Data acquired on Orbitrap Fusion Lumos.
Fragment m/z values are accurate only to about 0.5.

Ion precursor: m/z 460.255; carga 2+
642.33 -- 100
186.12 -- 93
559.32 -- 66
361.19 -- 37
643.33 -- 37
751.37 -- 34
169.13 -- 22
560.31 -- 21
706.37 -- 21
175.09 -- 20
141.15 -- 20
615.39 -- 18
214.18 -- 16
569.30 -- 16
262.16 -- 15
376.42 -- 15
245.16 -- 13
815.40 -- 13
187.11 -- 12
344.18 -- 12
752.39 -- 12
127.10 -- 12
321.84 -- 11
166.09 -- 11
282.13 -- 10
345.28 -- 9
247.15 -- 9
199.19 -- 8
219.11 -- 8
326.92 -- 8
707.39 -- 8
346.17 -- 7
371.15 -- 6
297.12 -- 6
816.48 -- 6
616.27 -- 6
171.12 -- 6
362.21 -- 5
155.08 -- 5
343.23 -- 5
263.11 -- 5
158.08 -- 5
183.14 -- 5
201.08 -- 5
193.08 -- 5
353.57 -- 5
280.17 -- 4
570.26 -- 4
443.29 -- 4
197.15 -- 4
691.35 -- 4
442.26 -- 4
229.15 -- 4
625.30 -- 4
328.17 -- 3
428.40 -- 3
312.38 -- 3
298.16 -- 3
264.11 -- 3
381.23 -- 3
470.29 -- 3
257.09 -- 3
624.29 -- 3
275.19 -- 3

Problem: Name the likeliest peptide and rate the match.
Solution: NVM[Oxidation]VVVSR
Assignment confidence: almost certain, 98%

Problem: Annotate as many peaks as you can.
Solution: 186.12 [a2]; 559.32 [y5]; 361.19 [y3 or b3]; 560.31 [y5 isotope]; 706.37 [y6]; 175.09 [y1]; 214.18 [b2]; 262.16 [y2]; 245.16 [y2-NH3]; 344.18 [b3-NH3 or y3-NH3]; 707.39 [y6 isotope]; 158.08 [y1-NH3]; 197.15 [b2-NH3]